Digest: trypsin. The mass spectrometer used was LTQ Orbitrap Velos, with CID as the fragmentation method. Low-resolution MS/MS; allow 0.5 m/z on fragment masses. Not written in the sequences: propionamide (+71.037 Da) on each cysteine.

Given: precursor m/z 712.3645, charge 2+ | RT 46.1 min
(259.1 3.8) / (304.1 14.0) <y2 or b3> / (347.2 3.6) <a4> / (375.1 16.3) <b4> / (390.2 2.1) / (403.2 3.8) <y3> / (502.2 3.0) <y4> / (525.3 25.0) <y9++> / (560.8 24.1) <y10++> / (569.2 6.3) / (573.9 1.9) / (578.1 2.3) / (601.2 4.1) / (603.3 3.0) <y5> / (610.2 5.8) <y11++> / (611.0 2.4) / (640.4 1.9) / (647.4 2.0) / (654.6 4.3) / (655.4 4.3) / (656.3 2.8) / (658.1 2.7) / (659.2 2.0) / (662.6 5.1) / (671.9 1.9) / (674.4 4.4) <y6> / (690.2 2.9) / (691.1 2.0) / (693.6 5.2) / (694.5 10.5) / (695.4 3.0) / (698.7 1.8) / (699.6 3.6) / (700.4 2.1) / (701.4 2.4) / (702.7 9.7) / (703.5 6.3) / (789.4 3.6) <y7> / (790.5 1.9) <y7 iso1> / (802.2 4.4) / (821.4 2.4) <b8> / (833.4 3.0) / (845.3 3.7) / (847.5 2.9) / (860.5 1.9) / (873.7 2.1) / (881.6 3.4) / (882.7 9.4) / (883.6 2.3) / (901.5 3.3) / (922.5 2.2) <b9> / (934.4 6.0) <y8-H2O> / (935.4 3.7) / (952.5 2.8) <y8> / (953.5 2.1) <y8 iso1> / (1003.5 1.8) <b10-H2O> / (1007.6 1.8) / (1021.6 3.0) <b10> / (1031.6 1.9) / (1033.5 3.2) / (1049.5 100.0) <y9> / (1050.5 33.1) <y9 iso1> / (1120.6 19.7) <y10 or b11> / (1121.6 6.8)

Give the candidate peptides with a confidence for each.
GFVAPYDATVVER 99%

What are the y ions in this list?
y3, y4, y5, y6, y7, y8, y9, y10 and y11.

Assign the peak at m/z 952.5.
mz=952.5; ion=y8; description=the last 8 residues (YDATVVER), charge 1+

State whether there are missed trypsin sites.
The peptide contains none.